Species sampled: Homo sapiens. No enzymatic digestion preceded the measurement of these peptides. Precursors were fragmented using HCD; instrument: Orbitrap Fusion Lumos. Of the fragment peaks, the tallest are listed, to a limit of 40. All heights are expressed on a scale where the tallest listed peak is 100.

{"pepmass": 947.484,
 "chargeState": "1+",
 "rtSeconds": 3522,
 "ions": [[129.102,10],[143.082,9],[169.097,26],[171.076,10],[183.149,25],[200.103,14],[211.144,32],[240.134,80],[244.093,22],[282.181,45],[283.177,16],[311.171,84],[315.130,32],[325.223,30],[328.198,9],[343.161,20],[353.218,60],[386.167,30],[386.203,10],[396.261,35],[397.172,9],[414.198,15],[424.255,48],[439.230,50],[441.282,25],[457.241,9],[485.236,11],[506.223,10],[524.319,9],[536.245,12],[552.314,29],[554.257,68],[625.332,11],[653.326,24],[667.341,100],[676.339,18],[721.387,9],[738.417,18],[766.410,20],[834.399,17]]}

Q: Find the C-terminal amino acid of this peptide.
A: Tyrosine [Y].

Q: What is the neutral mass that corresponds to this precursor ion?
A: Neutral mass = 1 × (m/z − 1.00728) = 946.477 Da.

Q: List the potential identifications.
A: LPAAAQDVY
ID confidence: 0.99
Close rivals: -

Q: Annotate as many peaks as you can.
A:
* 183.149 = a2
* 211.144 = b2
* 240.134 = internal PAA
* 282.181 = b3
* 311.171 = internal PAAA
* 315.130 = internal AQD
* 325.223 = a4
* 343.161 = internal QDV
* 353.218 = b4
* 386.167 = internal AAQD
* 396.261 = a5
* 414.198 = internal AQDV
* 424.255 = b5
* 439.230 = internal PAAAQ
* 506.223 = y4-18
* 524.319 = a6
* 552.314 = b6
* 554.257 = internal PAAAQD
* 667.341 = b7
* 738.417 = a8
* 766.410 = b8
* 834.399 = y8

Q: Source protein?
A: Dolichyl-diphosphooligosaccharide--protein glycosyltransferase subunit 1 (RPN1, P04843), residues 284 to 292.